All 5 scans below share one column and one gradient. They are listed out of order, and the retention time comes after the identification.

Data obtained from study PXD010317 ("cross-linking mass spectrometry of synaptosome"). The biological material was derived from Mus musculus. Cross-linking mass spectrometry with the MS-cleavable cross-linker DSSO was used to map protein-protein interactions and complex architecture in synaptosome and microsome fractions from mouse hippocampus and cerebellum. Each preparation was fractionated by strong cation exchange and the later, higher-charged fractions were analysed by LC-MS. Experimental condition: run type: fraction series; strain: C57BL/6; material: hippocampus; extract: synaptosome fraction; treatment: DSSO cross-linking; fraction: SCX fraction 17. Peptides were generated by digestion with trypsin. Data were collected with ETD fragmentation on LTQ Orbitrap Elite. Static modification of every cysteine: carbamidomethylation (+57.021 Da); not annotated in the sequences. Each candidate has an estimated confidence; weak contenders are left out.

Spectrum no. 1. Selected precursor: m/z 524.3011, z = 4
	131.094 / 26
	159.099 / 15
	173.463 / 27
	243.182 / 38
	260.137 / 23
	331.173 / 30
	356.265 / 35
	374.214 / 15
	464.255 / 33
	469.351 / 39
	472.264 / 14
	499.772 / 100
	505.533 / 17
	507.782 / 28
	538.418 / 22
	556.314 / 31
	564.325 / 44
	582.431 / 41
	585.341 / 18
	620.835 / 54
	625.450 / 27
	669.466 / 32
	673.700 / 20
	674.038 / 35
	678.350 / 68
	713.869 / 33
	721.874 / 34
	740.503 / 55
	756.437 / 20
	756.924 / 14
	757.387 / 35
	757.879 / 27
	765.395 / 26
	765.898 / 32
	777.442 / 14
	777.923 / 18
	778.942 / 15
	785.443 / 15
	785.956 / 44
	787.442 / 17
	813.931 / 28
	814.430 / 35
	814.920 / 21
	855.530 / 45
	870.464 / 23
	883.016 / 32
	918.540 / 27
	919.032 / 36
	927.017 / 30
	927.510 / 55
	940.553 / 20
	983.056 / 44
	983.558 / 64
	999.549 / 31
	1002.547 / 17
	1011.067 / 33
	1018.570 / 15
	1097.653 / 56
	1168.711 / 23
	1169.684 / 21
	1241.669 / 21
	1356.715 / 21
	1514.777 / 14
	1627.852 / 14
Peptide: KPLLLSADELALETRPAEK (99%)
Ions assigned: 499.772 -> z9^2+, 678.350 -> z12^2+, 983.558 -> c18^2+ isotope, 1097.653 -> c10, 927.510 -> z8, 740.503 -> c7, 620.835 -> z11^2+, 855.530 -> c8, 983.056 -> c18^2+, 582.431 -> c5, 469.351 -> c4, 243.182 -> c2, 757.387 -> z14^2+, 814.430 -> z7, 356.265 -> c3, 464.255 -> z8^2+, 713.869 -> z13^2+, 669.466 -> c6, 883.016 -> c16^2+, 999.549 -> z9+H, 556.314 -> z10^2+, 331.173 -> z3, 927.017 -> z17^2+, 813.931 -> z15^2+, 918.540 -> c17^2+, 131.094 -> z1, 870.464 -> z16^2+, 260.137 -> z2, 1168.711 -> c11, 1241.669 -> z11+H, 756.437 -> c14^2+, 1514.777 -> z14+H, 1627.852 -> z15+H
RT (min): 104.9

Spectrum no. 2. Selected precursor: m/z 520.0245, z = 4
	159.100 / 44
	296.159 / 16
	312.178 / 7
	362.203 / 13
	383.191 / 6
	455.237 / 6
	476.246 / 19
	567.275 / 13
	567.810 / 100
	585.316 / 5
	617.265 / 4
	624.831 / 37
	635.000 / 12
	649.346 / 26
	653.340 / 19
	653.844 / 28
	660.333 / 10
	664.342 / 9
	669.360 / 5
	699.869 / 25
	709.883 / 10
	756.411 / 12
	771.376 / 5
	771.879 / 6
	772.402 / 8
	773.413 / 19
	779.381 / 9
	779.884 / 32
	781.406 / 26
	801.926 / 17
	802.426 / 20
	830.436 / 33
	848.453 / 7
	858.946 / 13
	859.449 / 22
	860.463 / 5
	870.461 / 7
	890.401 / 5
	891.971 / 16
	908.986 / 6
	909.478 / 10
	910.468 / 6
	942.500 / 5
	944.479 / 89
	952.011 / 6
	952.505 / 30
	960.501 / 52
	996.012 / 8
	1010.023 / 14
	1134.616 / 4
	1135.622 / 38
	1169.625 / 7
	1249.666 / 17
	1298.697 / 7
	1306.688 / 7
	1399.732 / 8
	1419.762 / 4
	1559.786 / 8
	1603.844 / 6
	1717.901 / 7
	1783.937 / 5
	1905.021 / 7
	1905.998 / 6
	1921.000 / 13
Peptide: ASSVNSPLGNKPQTLSPSHR (99%)
Ions assigned: 567.810 -> z10^2+, 944.479 -> c10, 960.501 -> c19^2+, 159.100 -> z1, 1135.622 -> z10+H, 624.831 -> z11^2+, 830.436 -> c9, 653.844 -> z12^2+ isotope, 649.346 -> c13^2+, 781.406 -> z7, 699.869 -> c14^2+, 859.449 -> z16^2+ isotope, 802.426 -> z15^2+ isotope, 653.340 -> z12^2+, 773.413 -> c8, 476.246 -> c5, 1249.666 -> z11+H, 801.926 -> z15^2+, 891.971 -> c18^2+, 296.159 -> z2, 858.946 -> z16^2+, 567.275 -> z5, 362.203 -> c4, 756.411 -> c15^2+, 635.000 -> z18^3+, 709.883 -> z13^2+, 660.333 -> c7, 772.402 -> c8-H, 1717.901 -> z16+H, 848.453 -> c17^2+, 1306.688 -> z12+H, 312.178 -> y2, 1169.625 -> c12, 1603.844 -> z15+H, 455.237 -> z8^2+, 383.191 -> z3, 910.468 -> z8+H, 585.316 -> c12^2+, 1419.762 -> z13+H, 1134.616 -> z10
RT (min): 58.1

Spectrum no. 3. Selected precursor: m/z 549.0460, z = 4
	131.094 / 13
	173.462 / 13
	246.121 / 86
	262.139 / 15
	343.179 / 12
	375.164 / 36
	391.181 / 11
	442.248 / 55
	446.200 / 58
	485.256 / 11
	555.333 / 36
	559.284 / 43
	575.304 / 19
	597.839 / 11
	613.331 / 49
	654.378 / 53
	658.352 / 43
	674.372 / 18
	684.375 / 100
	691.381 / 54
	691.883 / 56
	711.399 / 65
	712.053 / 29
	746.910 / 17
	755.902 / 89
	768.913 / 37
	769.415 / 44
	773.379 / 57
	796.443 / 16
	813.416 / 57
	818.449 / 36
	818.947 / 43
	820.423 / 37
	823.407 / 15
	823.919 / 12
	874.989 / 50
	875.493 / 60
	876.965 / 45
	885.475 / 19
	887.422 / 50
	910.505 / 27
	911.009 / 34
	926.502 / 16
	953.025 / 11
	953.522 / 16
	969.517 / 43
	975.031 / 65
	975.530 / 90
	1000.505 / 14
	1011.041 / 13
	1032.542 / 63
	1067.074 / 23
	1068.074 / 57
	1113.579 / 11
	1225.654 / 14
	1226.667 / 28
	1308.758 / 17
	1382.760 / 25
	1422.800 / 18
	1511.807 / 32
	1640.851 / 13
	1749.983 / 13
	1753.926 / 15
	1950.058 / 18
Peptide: MPPVLEERKPINDVLAEDK (99%)
Ions assigned: 684.375 -> c6, 975.530 -> c17^2+ isotope, 755.902 -> z13^2+, 246.121 -> z2, 711.399 -> c12^2+, 975.031 -> c17^2+, 1032.542 -> c18^2+, 875.493 -> c15^2+ isotope, 446.200 -> z4, 773.379 -> z7, 813.416 -> c7, 691.883 -> z12^2+ isotope, 442.248 -> c4, 691.381 -> z12^2+, 654.378 -> c11^2+, 887.422 -> z8, 874.989 -> c15^2+, 613.331 -> z11^2+, 876.965 -> z15^2+, 769.415 -> c13^2+ isotope, 559.284 -> z5, 969.517 -> c8, 818.947 -> c14^2+ isotope, 658.352 -> z6, 768.913 -> c13^2+, 820.423 -> z14^2+, 818.449 -> c14^2+, 375.164 -> z3, 555.333 -> c5, 911.009 -> c16^2+ isotope, 1511.807 -> z13+H, 1226.667 -> z11+H, 910.505 -> c16^2+, 1382.760 -> z12+H, 575.304 -> y5, 674.372 -> y6, 1950.058 -> z17+H, 926.502 -> z16^2+, 1753.926 -> z15+H, 262.139 -> y2, 1225.654 -> z11, 1000.505 -> z9, 131.094 -> z1, 1640.851 -> z14+H, 343.179 -> c3, 1113.579 -> y10, 391.181 -> y3, 597.839 -> c10^2+
RT (min): 95.5

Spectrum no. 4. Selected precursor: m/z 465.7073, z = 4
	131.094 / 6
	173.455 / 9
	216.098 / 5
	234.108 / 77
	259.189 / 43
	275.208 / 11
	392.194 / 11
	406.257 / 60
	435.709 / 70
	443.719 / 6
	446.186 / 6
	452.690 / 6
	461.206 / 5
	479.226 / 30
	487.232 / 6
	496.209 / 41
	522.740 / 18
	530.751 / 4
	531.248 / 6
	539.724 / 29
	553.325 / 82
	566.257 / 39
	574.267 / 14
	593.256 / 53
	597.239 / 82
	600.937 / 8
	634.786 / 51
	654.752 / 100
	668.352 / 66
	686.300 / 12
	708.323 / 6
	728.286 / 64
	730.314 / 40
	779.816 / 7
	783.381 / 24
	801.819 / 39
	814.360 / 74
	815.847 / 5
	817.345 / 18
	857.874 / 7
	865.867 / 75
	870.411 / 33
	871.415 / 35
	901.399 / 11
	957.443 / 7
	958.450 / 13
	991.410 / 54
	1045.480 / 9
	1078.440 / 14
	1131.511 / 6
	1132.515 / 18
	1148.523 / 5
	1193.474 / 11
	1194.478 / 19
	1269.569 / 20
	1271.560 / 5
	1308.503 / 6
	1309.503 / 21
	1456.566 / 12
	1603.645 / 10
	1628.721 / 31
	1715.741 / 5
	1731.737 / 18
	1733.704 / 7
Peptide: ESDPFHSSSSDDFFKK (99%)
Ions assigned: 654.752 -> c12^2+, 553.325 -> z4, 597.239 -> c11^2+, 234.108 -> c2, 865.867 -> c15^2+, 814.360 -> z14^2+, 435.709 -> z7^2+, 668.352 -> z5, 728.286 -> c13^2+, 406.257 -> z3, 991.410 -> c9, 593.256 -> c5, 634.786 -> z11^2+, 259.189 -> z2, 496.209 -> c9^2+, 730.314 -> c6, 801.819 -> c14^2+, 566.257 -> z10^2+, 871.415 -> z7+H, 870.411 -> z7, 1628.721 -> z14+H, 479.226 -> z8^2+, 539.724 -> c10^2+, 783.381 -> z6, 1269.569 -> z11+H, 1132.515 -> z10+H, 522.740 -> z9^2+, 817.345 -> c7, 1078.440 -> c10, 958.450 -> z8+H, 275.208 -> y2, 392.194 -> z6^2+, 1193.474 -> c11, 1045.480 -> z9+H, 857.874 -> z15^2+, 957.443 -> z8, 131.094 -> z1, 1308.503 -> c12, 446.186 -> c4, 452.690 -> c8^2+, 708.323 -> z12^2+, 1131.511 -> z10
RT (min): 88.2

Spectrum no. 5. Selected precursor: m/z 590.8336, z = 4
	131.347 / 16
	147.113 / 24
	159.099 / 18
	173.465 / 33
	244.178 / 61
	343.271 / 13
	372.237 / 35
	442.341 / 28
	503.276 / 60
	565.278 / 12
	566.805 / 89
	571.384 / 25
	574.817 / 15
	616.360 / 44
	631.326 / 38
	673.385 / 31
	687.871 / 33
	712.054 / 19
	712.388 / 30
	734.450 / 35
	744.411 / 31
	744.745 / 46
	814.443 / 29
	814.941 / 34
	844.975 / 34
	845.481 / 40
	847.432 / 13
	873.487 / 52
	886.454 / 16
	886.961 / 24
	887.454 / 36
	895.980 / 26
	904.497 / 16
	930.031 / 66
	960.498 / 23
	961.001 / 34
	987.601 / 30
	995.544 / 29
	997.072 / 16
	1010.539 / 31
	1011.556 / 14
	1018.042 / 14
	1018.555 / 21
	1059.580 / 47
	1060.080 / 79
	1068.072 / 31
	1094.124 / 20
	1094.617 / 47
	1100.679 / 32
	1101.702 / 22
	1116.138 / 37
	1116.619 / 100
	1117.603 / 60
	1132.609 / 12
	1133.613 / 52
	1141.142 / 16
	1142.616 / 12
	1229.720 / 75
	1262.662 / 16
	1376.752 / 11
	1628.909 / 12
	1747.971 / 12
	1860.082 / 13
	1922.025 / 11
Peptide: LIVVEYRPLEQPHPGIMQLK (99%)
Ions assigned: 566.805 -> z10^2+, 1060.080 -> c18^2+ isotope, 1229.720 -> c10, 930.031 -> c16^2+, 244.178 -> z2, 503.276 -> z4, 873.487 -> c15^2+, 1133.613 -> z10+H, 1059.580 -> c18^2+, 744.745 -> c19^3+ isotope, 616.360 -> z5, 845.481 -> c14^2+ isotope, 631.326 -> z11^2+, 1116.138 -> c19^2+, 734.450 -> c6, 372.237 -> z3, 844.975 -> c14^2+, 961.001 -> z16^2+ isotope, 814.941 -> z14^2+ isotope, 687.871 -> z12^2+, 1100.679 -> c9, 673.385 -> z6, 744.411 -> c19^3+, 987.601 -> c8, 995.544 -> c17^2+, 814.443 -> z14^2+, 442.341 -> c4, 895.980 -> z15^2+, 571.384 -> c5, 147.113 -> y1, 960.498 -> z16^2+, 1262.662 -> z11+H, 343.271 -> c3, 1132.609 -> z10
RT (min): 114.0